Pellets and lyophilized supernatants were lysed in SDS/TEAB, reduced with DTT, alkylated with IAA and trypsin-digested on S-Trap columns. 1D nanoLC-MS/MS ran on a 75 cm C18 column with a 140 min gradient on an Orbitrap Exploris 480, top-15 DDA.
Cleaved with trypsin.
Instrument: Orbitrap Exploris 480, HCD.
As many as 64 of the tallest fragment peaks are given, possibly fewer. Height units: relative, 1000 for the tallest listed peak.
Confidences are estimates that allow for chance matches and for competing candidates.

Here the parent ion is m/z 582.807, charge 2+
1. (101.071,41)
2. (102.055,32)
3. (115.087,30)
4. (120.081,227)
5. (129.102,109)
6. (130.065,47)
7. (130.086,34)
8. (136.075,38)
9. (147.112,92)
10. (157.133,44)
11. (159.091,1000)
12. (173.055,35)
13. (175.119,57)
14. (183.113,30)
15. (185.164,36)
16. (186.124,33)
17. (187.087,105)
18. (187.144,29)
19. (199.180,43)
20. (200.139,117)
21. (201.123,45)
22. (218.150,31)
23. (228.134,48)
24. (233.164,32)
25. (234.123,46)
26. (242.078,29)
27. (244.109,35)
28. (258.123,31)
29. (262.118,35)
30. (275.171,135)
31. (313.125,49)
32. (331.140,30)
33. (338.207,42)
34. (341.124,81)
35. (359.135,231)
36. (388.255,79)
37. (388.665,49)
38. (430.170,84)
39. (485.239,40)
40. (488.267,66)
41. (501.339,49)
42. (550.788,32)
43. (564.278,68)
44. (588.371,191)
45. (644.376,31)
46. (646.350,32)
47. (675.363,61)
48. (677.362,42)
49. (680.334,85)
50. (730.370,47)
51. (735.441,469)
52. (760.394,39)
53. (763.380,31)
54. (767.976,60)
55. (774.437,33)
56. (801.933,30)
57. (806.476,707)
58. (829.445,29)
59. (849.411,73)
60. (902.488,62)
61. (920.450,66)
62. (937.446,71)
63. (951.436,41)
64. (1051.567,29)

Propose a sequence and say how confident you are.
DGWAFSLLGAK (confident)

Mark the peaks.
- imm F, 120.08
- y1-H2O, 129.10
- y1-NH3, 130.09
- y1, 147.11
- imm W, 159.09
- b2, 173.06
- y2-H2O, 200.14
- y2-NH3, 201.12
- y2, 218.15
- int GW, 244.11
- int WA, 258.12
- y3, 275.17
- a3, 331.14
- b3-H2O, 341.12
- b3, 359.14
- y4, 388.26
- b4, 430.17
- y9-NH3++, 488.27
- y5, 501.34
- y6, 588.37
- y7, 735.44
- y8, 806.48

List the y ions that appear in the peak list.
y1, y2, y3, y4, y5, y6, y7 and y8.

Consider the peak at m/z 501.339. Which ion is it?
It is y5 at m/z 501.339: the last 5 residues (LLGAK), charge 1+.

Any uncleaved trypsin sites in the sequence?
No missed sites.

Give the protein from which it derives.
TonB-dependent receptor (DW712_00545, A0A414LKT0, Bacteroides intestinalis), residues 267 to 277; the same sequence is also encoded elsewhere (other genes: 1).